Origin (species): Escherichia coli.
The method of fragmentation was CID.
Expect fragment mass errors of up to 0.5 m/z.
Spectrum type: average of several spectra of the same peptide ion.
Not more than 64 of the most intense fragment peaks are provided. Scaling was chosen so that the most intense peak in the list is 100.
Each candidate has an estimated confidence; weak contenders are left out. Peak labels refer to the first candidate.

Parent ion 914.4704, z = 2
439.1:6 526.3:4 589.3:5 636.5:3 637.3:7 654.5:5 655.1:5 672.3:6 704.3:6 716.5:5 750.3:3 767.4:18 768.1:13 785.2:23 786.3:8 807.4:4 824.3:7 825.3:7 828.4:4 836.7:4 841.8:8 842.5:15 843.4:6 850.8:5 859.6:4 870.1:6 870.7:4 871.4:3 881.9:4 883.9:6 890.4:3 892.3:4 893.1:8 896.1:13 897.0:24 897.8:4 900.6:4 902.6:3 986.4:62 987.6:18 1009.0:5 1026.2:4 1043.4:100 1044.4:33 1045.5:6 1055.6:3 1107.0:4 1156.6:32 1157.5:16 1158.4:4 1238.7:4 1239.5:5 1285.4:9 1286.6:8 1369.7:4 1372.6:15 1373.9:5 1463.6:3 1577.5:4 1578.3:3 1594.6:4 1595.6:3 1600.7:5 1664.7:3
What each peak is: y5 (589.3), y6 +D (704.3), y9 +PNA (986.4), y10 +G (1043.4), y11 +L (1156.6), y12 +E (1285.4), y13 +S (1372.6), y15 +DL (1600.7), b6 (672.3), b7 +L (785.2), b8 +G (842.5), b12 (1239.5), b15 +ELL (1594.6), y8-H2O (871.4), b4-NH3 (439.1), b5-NH3 (526.3), b6-NH3 (655.1), b7-H2O (767.4), b7-NH3 (768.1), b8-H2O (824.3), b8-NH3 (825.3), b14-H2O (1463.6), b16-NH3 (1664.7), b7 iso1 (786.3), b8 iso1 (843.4), y9 iso1 (987.6), y10 iso1 (1044.4), y11 iso1 (1157.5), y12 iso1 (1286.6), b15 iso1 (1595.6)
Proposed sequence: QVDLSELGPNADELLSK (99%)
Modifications: none | Intensity explained: 71% | Backbone bonds with an ion: 9 of 16 | Species: Escherichia coli | Residues the ladder does not order: Q1-V2, D3-L4, P9-A11, E13-L15, S16-K17